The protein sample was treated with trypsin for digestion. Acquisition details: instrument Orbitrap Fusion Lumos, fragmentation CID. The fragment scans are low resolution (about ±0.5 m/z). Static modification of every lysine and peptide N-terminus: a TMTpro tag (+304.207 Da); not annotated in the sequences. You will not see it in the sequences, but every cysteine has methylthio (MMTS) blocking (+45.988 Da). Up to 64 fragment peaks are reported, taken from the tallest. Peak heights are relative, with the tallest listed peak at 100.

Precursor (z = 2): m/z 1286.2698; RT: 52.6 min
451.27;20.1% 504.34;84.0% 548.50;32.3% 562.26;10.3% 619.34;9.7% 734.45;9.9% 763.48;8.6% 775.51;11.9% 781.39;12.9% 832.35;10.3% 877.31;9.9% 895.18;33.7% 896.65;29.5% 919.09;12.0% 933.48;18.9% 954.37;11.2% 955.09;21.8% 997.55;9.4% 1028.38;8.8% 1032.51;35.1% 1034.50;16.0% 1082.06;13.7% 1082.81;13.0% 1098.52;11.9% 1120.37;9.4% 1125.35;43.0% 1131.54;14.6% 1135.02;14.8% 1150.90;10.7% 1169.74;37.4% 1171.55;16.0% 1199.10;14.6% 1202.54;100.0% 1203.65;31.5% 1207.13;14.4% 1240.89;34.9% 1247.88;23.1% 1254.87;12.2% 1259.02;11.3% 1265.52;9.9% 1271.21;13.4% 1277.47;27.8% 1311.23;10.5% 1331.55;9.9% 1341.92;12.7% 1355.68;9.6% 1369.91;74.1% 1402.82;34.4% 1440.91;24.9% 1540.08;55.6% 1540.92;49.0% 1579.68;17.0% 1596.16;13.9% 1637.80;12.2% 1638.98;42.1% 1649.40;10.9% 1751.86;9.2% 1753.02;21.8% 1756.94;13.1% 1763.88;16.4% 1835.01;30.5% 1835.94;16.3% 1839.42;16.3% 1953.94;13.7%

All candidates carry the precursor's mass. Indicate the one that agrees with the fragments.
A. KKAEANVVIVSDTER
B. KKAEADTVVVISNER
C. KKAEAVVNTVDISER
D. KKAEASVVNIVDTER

Candidate C. Series b and y, matched ions: 14 for A, 13 for B, 20 for C and 12 for D.

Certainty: high, 99%
Ion assignments: 504.34 = y4, 619.34 = y5, 877.31 = b8++, 933.48 = y8, 1032.51 = y9, 1131.54 = y10, 1169.74 = b2, 1202.54 = y11, 1203.65 = y11 M+1, 1240.89 = b3, 1277.47 = parent-H2O++, 1331.55 = y12, 1341.92 = a4, 1369.91 = b4, 1402.82 = y13, 1440.91 = b5, 1540.08 = b6, 1540.92 = b6 M+1, 1638.98 = b7, 1753.02 = b8, 1835.01 = y14, 1835.94 = y14 M+1